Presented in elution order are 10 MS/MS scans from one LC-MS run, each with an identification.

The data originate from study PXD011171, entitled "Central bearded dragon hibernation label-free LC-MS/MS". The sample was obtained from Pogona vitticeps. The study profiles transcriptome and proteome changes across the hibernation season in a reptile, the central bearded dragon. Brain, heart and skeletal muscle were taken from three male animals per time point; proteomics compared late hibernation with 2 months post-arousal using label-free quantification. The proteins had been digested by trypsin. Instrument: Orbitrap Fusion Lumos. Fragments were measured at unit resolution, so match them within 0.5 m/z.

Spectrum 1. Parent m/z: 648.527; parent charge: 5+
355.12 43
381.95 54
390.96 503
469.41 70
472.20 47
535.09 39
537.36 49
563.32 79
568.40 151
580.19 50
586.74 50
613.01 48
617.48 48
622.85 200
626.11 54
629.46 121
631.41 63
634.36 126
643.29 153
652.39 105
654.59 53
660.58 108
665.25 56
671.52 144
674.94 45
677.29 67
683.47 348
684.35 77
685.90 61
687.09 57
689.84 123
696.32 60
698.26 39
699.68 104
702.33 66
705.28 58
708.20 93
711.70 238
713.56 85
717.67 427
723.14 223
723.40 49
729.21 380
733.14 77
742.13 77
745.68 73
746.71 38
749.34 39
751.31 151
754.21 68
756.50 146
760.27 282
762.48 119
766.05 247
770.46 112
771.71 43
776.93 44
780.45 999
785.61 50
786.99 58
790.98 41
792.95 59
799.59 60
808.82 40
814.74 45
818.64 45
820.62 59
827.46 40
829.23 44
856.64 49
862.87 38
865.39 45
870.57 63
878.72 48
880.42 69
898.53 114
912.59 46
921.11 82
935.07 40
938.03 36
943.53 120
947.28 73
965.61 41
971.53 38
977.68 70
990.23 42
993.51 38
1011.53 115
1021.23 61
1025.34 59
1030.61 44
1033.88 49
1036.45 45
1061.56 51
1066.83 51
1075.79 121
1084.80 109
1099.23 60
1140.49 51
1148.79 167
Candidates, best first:
#1 VGVTAKDVKNC[+57.0215]IIWGNHSSTQYPDVNHAK [0.99]
Fragment ions: 390.96 is y7²⁺, 568.40 is y5, 652.39 is y17³⁺, 671.52 is b7, 683.47 is y6, 684.35 is y6 isotope, 689.84 is y18³⁺ or b19³⁺, 762.48 is y7-H2O, 770.46 is b8, 780.45 is y7, 898.53 is b9, 921.11 is y16²⁺, 943.53 is y8, 1075.79 is b20-H2O²⁺, 1084.80 is b20²⁺, 1148.79 is b21²⁺

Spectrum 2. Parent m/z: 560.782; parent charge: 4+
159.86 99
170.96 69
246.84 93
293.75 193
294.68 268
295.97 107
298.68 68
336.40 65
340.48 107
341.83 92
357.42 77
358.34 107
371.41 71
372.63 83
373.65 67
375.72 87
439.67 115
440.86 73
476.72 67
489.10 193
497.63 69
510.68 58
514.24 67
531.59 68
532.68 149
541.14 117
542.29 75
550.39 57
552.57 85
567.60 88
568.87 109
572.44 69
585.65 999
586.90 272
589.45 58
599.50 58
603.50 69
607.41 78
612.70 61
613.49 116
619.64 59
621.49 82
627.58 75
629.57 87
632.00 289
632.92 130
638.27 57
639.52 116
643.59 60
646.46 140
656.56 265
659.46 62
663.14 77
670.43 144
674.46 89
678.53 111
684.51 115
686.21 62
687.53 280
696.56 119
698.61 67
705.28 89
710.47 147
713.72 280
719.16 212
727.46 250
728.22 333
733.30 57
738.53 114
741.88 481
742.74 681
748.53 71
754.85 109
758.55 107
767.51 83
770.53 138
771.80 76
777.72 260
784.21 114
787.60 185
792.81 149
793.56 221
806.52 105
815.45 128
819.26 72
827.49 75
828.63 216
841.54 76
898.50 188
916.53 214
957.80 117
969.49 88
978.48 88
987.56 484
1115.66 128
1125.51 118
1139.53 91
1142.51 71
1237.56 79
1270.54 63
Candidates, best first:
#1 WKAGDEAGYFKAEMAPIEVK [0.99]
Fragment ions: 357.42 is y3-H2O, 358.34 is a3 or y3-NH3, 585.65 is y5, 627.58 is b11²⁺, 632.00 is y11²⁺, 639.52 is y6-NH3, 656.56 is y6, 659.46 is a6, 663.14 is b12²⁺, 670.43 is b6-NH3, 687.53 is b6, 713.72 is y12²⁺, 727.46 is b13²⁺, 741.88 is y13²⁺, 758.55 is b7, 770.53 is y7-NH3, 777.72 is y14²⁺, 784.21 is b14-H2O²⁺, 787.60 is y7, 815.45 is b8, 828.63 is b15²⁺, 916.53 is y8, 978.48 is b9, 987.56 is y9, 1115.66 is y10, 1125.51 is b10

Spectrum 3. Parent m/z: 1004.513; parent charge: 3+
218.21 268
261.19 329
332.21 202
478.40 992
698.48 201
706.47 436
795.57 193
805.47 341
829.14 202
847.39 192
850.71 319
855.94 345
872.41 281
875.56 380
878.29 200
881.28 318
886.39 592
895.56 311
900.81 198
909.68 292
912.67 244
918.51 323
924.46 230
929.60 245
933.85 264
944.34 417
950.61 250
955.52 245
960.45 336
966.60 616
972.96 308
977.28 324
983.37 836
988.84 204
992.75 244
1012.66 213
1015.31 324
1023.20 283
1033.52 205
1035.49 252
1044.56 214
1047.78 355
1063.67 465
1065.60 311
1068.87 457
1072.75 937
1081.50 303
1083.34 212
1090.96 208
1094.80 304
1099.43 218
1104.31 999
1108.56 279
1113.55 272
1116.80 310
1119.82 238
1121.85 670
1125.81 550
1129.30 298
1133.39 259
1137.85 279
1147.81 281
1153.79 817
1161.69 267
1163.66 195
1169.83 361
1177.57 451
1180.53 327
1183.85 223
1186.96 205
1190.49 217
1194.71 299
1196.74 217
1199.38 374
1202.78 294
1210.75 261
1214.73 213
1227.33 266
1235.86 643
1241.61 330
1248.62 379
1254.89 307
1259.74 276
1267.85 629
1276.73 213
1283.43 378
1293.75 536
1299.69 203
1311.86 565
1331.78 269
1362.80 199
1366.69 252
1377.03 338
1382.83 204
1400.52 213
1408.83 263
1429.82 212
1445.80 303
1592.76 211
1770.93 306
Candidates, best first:
#1 IM[+15.9949]EGPAFNHLDAPVVRVTGADVPMPYAK [0.90]
Fragment ions: 218.21 is y2, 261.19 is b2, 478.40 is y4, 698.48 is b20³⁺, 706.47 is y6, 795.57 is b15-H2O²⁺, 805.47 is y7, 850.71 is y16²⁺, 855.94 is y24³⁺, 886.39 is y17²⁺, 1068.87 is y20²⁺, 1104.31 is b21²⁺, 1108.56 is b10-H2O, 1125.81 is y21²⁺, 1153.79 is b22²⁺, 1199.38 is y22²⁺, 1241.61 is b11, 1248.62 is y12, 1267.85 is b24²⁺, 1283.43 is y24²⁺, 1311.86 is y25²⁺, 1770.93 is y17

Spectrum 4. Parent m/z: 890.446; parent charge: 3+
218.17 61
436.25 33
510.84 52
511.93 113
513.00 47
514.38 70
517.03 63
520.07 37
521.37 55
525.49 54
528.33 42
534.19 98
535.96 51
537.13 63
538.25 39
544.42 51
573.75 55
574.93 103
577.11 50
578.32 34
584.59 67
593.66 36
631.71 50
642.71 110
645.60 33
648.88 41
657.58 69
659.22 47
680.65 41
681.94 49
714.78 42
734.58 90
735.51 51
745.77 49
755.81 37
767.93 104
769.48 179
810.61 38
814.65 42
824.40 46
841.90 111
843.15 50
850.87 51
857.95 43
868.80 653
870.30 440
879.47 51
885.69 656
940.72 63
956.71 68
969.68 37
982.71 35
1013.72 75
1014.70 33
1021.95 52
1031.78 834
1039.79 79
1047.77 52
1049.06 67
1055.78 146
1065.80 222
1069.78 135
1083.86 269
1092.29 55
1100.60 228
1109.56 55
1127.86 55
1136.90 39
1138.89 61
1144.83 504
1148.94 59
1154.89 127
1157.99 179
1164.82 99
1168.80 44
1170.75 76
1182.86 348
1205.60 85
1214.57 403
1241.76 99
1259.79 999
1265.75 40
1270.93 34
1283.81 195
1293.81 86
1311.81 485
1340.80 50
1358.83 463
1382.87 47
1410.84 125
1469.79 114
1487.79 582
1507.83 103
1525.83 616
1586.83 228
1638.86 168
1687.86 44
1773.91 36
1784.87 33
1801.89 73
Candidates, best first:
#1 EILDSRGNPTVEVDLYTEKGMFR [0.99]
Fragment ions: 868.80 is y7, 885.69 is b8, 982.71 is b9, 1013.72 is y8-H2O, 1031.78 is y8, 1055.78 is a10, 1065.80 is b10-H2O, 1083.86 is b10, 1144.83 is y9, 1157.99 is y20²⁺, 1164.82 is b11-H2O, 1182.86 is b11, 1214.57 is y21²⁺, 1241.76 is y10-H2O, 1259.79 is y10, 1270.93 is y22²⁺, 1293.81 is b12-H2O, 1311.81 is b12, 1358.83 is y11, 1410.84 is b13, 1469.79 is y12-H2O, 1487.79 is y12, 1507.83 is b14-H2O, 1525.83 is b14, 1586.83 is y13, 1638.86 is b15, 1687.86 is y14

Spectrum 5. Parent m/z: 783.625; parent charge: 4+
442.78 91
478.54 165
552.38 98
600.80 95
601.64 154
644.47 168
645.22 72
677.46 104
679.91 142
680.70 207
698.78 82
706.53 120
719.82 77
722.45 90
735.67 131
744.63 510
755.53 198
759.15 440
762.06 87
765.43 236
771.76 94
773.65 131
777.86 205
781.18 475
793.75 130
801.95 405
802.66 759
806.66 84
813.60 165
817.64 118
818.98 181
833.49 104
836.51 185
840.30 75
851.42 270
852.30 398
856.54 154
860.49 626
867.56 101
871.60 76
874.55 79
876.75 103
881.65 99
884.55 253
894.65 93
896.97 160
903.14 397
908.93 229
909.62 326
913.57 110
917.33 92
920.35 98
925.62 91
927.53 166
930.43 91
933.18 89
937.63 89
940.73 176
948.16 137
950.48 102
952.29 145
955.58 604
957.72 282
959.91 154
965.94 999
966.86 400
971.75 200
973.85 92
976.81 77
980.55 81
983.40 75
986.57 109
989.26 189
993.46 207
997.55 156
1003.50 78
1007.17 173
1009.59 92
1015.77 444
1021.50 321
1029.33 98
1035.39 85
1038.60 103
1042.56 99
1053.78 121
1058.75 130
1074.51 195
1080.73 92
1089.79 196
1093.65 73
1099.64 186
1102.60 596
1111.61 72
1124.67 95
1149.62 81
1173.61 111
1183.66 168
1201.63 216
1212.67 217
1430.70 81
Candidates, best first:
#1 VNNRAAEEAFVNDVDEASPGTEWERVAR [0.99]
Fragment ions: 442.78 is b8²⁺, 478.54 is b9²⁺, 744.63 is y13²⁺, 755.53 is b7, 765.43 is b14²⁺, 801.95 is y14²⁺, 851.42 is y15²⁺, 884.55 is b8, 908.93 is y16²⁺, 927.53 is y7-H2O or a9, 955.58 is b9, 965.94 is y17²⁺, 1015.77 is y18²⁺, 1102.60 is b10, 1124.67 is y20²⁺, 1183.66 is b11-H2O or y10-NH3, 1201.63 is b11, 1430.70 is b13

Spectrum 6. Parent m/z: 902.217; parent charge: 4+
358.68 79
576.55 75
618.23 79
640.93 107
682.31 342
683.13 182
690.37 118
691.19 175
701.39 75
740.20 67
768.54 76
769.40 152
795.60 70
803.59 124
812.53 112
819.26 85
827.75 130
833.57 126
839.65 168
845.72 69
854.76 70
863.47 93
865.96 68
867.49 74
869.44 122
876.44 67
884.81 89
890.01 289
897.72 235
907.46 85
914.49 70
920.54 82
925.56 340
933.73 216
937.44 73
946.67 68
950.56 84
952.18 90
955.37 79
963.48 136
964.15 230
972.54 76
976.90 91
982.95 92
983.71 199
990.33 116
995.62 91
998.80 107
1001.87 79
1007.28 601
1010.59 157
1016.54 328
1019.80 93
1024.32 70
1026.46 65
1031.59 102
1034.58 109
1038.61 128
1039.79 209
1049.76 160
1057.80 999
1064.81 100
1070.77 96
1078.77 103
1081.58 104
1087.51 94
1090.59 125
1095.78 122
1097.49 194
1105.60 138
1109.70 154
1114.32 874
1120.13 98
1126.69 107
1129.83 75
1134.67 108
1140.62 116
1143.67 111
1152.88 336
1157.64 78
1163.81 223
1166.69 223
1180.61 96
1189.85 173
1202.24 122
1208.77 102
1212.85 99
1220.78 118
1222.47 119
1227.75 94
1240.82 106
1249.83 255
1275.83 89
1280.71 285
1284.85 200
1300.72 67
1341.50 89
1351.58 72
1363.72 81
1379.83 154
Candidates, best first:
#1 LVRQEEGLLAGNVLTSFTAQDPDRYMPQTTVR [0.99]
Fragment ions: 576.55 is y9²⁺, 640.93 is b12²⁺, 682.31 is y11²⁺, 690.37 is b13²⁺, 701.39 is y6, 812.53 is b7, 839.65 is y14²⁺, 907.46 is b8-H2O, 914.49 is b17²⁺, 925.56 is b8, 995.62 is y8, 1007.28 is y17²⁺, 1038.61 is b9, 1057.80 is y18²⁺, 1064.81 is b20²⁺, 1109.70 is b10, 1114.32 is y19²⁺, 1163.81 is y20²⁺, 1166.69 is b11, 1220.78 is y21²⁺, 1280.71 is b12, 1284.85 is y23²⁺, 1341.50 is y24²⁺, 1363.72 is y11, 1379.83 is b13

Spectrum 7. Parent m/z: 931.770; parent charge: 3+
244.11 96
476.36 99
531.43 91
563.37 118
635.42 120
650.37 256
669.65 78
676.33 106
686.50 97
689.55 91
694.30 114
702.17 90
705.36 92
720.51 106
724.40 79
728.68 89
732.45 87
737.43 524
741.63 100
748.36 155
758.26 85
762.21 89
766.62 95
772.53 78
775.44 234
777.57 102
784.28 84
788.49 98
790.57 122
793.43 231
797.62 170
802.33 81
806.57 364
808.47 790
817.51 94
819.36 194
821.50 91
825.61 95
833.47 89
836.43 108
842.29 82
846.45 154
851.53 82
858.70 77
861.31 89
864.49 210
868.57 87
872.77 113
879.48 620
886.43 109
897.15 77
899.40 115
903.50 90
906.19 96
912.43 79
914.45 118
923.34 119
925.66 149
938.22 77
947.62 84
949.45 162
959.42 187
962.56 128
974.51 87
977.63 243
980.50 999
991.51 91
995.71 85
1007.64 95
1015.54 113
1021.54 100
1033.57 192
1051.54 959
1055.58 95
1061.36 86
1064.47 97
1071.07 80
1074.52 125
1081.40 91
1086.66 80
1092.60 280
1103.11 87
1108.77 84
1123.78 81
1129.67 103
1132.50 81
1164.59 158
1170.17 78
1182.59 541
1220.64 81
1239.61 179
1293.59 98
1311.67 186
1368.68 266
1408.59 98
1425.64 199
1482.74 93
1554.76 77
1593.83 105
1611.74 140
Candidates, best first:
#1 EKLC[+57.0215]YVALDFENEMATAASSSSLEK [0.95]
#2 EKLC[+57.0215]YVALDFDQEMATAASSSSLEK [0.05]
Different peptides fit this precursor.
Fragment ions (best match): 476.36 is y4, 531.43 is b4, 563.37 is y5, 650.37 is y6, 676.33 is b5-H2O, 694.30 is b5, 737.43 is y7, 775.44 is b6-H2O, 793.43 is b6, 806.57 is b13²⁺, 808.47 is y8, 836.43 is a7, 846.45 is b7-H2O, 851.53 is y16²⁺, 864.49 is b7, 879.48 is y9, 962.56 is y10-H2O, 977.63 is b8, 980.50 is y10, 1033.57 is y11-H2O, 1051.54 is y11, 1074.52 is b9-H2O, 1092.60 is b9, 1182.59 is y12, 1239.61 is b10, 1311.67 is y13, 1368.68 is b11, 1425.64 is y14, 1482.74 is b12, 1554.76 is y15, 1611.74 is b13

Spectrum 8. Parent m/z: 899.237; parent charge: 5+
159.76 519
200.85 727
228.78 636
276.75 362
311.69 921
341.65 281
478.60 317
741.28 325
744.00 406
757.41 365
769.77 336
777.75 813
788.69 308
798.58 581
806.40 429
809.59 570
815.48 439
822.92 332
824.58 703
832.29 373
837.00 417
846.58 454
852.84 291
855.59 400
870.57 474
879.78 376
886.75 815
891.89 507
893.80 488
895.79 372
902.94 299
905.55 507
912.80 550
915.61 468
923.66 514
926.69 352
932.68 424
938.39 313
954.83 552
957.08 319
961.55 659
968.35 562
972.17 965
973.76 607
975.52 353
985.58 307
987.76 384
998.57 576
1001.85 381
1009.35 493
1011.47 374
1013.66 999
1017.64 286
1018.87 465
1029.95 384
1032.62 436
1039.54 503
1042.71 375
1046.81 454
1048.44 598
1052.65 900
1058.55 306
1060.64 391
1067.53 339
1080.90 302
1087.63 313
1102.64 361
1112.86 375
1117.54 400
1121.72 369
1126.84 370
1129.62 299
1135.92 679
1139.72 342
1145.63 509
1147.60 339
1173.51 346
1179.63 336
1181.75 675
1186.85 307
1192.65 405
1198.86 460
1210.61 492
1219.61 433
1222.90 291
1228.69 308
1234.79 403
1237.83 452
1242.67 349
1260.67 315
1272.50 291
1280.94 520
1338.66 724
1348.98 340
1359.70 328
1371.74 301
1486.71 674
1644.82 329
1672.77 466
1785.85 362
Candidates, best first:
#1 NIIHGSDSVESAQKEINLWFKPSELVDFKSC[+57.0215]AHDWIYE [0.90]
Fragment ions: 341.65 is b3, 798.58 is b15²⁺, 824.58 is b8, 895.79 is precursor-H2O⁵⁺, 902.94 is b17-H2O²⁺, 923.66 is b9, 1139.72 is b11, 1210.61 is b12, 1338.66 is b13, 1785.85 is y29²⁺

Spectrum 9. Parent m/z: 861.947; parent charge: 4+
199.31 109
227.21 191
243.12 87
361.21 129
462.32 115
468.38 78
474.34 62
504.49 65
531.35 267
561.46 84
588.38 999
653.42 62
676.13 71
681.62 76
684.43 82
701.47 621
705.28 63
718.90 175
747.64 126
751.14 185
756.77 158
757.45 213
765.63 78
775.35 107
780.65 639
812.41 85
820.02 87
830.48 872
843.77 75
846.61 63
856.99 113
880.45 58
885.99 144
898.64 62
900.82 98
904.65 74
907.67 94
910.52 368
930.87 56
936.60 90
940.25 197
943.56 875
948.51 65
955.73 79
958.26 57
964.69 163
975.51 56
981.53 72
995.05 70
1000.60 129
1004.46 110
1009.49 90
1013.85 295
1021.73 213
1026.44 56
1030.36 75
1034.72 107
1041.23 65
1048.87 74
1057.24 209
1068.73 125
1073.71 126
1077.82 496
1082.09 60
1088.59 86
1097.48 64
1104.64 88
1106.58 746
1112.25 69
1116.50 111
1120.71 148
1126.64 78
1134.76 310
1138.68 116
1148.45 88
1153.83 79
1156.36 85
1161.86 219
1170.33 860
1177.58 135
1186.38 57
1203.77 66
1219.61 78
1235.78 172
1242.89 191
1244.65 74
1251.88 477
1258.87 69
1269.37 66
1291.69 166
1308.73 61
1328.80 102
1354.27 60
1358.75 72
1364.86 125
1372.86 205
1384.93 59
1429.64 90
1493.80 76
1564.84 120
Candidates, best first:
#1 ILIQGKEQPLDEEAKDAFQNAYLELGGLGER [0.99]
Fragment ions: 199.31 is a2, 227.21 is b2, 361.21 is y3, 468.38 is b4, 474.34 is y4, 504.49 is b9²⁺, 531.35 is y5, 588.38 is y6, 653.42 is b6, 684.43 is y7-NH3, 701.47 is y7, 718.90 is b19³⁺, 747.64 is b13²⁺, 756.77 is b20³⁺, 780.65 is b21³⁺, 812.41 is y8-H2O, 830.48 is y8, 904.65 is b16²⁺, 910.52 is b8, 940.25 is b17²⁺, 943.56 is y9, 1013.85 is b18²⁺, 1041.23 is y19²⁺, 1068.73 is b19-H2O²⁺, 1073.71 is y29³⁺, 1077.82 is b19²⁺, 1088.59 is y10-H2O, 1106.58 is y10, 1120.71 is b10, 1134.76 is b20²⁺, 1170.33 is b21²⁺, 1177.58 is y11, 1219.61 is y22²⁺, 1235.78 is b11, 1242.89 is b22-H2O²⁺, 1251.88 is b22²⁺, 1291.69 is y12, 1364.86 is b12, 1372.86 is b24²⁺, 1429.64 is b25²⁺, 1493.80 is b13, 1564.84 is b14

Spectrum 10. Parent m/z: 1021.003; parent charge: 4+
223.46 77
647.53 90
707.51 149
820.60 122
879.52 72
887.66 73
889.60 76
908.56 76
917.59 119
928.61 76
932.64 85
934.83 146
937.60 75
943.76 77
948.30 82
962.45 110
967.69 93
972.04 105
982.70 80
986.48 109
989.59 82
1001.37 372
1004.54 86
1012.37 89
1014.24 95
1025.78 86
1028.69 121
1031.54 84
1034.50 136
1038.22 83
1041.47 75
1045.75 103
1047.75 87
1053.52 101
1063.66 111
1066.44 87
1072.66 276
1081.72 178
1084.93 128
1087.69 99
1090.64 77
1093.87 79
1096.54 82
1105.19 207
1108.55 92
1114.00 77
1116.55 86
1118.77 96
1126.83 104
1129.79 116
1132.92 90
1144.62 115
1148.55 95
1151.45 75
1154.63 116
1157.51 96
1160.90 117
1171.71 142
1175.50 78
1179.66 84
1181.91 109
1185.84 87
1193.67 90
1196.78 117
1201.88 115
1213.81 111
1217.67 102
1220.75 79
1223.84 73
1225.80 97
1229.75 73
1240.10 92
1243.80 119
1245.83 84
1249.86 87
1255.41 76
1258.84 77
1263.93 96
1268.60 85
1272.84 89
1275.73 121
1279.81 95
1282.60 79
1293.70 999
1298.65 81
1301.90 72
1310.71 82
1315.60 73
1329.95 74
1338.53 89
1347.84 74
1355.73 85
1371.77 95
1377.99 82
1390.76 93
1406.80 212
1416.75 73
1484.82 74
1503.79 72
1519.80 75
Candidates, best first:
#1 SYEGAPLDILIDQGKDDQFLSAGQLLPDNFIAAC[+57.0215]TER [0.90]
Fragment ions: 647.53 is y11²⁺, 707.51 is y6, 820.60 is y7, 889.60 is y24³⁺, 928.61 is b9-H2O, 967.69 is y8, 1063.66 is y9-H2O, 1081.72 is y9, 1179.66 is y10-NH3, 1196.78 is y10, 1217.67 is b23²⁺, 1272.84 is b24-H2O²⁺, 1275.73 is y11-H2O, 1293.70 is y11, 1338.53 is b25²⁺, 1406.80 is y12, 1519.80 is y13